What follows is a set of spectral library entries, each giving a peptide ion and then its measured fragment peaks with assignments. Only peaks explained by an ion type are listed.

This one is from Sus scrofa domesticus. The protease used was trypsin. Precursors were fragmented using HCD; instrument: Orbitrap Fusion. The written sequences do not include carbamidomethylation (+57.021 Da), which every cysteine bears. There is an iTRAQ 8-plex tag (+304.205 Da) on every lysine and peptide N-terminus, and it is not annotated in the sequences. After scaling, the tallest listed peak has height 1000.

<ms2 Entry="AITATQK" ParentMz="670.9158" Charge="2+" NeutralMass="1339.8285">
<masses>305.208 348.250 376.244 451.312 461.333 489.329 562.348 572.367 579.372 590.376 643.397 661.417 662.411 680.422 744.437 751.455 762.460 852.508 872.516 890.521 965.589</masses>
<heights>303 70 1000 386 61 352 58 101 51 129 86 179 63 151 76 86 83 179 39 85 146</heights>
<annotation>"whole tag" "a1" "b1" "y1" "a2" "b2" "y2-NH3" "b3-H2O" "y2" "b3" "b4-H2O" "b4" "p-NH3++" "y3" "b5-H2O" "y4" "b5" "y5" "b6-H2O" "b6" "y6"</annotation>
</ms2>
How sure: firm

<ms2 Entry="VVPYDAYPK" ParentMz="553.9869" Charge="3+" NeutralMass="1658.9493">
<masses>136.076 159.076 187.071 261.124 274.687 350.135 376.282 404.277 451.314 475.350 503.345 530.357 548.367 711.437 735.464 763.461 782.465 878.489 921.531 949.525</masses>
<heights>871 13 10 44 387 14 88 897 441 92 1000 28 725 20 13 25 11 268 21 124</heights>
<annotation>"immonium Y" "int. DA-CO" "int. DA" "int. PY" "y2++" "int. YDA" "a1" "b1" "y1" "a2" "b2" "y2-H2O" "y2" "y3" "a4" "b4" "y4" "b5" "a6" "b6"</annotation>
</ms2>
How sure: firm

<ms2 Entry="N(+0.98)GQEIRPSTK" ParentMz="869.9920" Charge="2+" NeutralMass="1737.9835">
<masses>420.236 451.314 605.321 660.379 734.362 736.449 847.446 860.989 861.488 892.567 986.520 1003.542 1005.624 1302.742 1319.740</masses>
<heights>1000 234 137 961 321 320 211 216 533 106 156 178 231 109 756</heights>
<annotation>"b1" "y1" "b3" "y9++" "b4" "y4" "b5" "p-H2O++" "p-NH3++" "y5" "b6-NH3" "b6" "y6" "y9-NH3" "y9"</annotation>
</ms2>
How sure: firm